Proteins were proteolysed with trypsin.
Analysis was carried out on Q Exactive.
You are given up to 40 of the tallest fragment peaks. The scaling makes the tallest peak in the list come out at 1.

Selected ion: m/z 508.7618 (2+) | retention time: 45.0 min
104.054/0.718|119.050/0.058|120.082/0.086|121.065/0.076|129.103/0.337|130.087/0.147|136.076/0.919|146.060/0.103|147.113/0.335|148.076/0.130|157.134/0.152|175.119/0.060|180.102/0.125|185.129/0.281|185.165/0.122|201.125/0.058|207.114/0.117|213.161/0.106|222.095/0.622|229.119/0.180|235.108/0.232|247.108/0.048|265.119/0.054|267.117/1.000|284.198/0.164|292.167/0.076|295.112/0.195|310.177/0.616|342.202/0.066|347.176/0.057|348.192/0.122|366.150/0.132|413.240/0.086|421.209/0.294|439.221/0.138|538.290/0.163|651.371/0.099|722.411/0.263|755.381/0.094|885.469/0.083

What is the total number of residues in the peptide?
8 amino acid residues.

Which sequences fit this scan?
1. MYALVEYK (0.99)

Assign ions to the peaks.
267.12: a2, 136.08: immonium Y, 104.05: immonium M, 310.18: y2, 129.10: y1-H2O, 147.11: y1, 421.21: y3-H2O, 185.13: int AL, 722.41: y6, 235.11: int YA, 295.11: b2, 229.12: int VE, 284.20: int ALV, 538.29: y4, 157.13: int AL-CO, 130.09: y1-NH3, 439.22: y3, 366.15: b3, 348.19: int YAL, 185.17: int LV-CO, 207.11: int YA-CO, 213.16: int LV, 651.37: y5, 413.24: int ALVE, 885.47: y7, 292.17: y2-H2O, 342.20: int LVE, 201.13: int VE-CO